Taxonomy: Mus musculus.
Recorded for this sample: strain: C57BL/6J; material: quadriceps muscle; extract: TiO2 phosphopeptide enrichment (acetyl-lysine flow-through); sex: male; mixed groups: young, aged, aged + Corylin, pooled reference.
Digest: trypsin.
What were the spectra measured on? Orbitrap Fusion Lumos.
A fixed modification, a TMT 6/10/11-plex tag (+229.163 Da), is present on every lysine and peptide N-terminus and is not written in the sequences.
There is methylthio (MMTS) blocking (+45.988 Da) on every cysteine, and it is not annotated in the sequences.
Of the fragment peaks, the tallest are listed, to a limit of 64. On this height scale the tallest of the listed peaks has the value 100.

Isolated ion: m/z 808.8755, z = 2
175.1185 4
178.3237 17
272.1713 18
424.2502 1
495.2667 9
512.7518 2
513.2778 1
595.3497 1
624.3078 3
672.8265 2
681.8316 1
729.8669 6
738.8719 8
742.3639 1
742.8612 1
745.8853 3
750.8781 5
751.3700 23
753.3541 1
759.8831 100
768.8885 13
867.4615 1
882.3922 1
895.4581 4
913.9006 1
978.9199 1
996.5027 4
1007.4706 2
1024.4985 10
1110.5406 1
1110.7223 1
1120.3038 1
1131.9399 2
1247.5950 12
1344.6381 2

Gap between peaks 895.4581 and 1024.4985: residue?
They sit 129.0404 apart, and that matches glutamate (E) (residue mass 129.0426).

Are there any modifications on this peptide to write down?
Yes, the peptide has phosphorylation on S10.

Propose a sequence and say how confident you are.
* GHGREEEPGS[+79.9663]PR	99%

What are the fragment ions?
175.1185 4 y(1)
178.3237 17 unknown
272.1713 18 y(2)
424.2502 1 b(2)
495.2667 9 y(5)-H3PO4
512.7518 2 b(7)²⁺
513.2778 1 unknown
595.3497 1 unknown
624.3078 3 y(6)-H3PO4
672.8265 2 b(11)-H3PO4²⁺
681.8316 1 unknown
729.8669 6 unknown
738.8719 8 unknown
742.3639 1 unknown
742.8612 1 unknown
745.8853 3 unknown
750.8781 5 unknown
751.3700 23 unknown
753.3541 1 y(7)-H3PO4
759.8831 100 prec-H3PO4²⁺
768.8885 13 unknown
867.4615 1 a(6)
882.3922 1 y(8)-H3PO4
895.4581 4 b(6)
913.9006 1 unknown
978.9199 1 unknown
996.5027 4 a(7)
1007.4706 2 b(7)-NH3
1024.4985 10 b(7)
1110.5406 1 unknown
1110.7223 1 unknown
1120.3038 1 unknown
1131.9399 2 unknown
1247.5950 12 b(10)-H3PO4
1344.6381 2 b(11)-H3PO4

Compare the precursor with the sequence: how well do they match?
Taking 808.8726 as the calculated m/z, the error equals +3.6 ppm.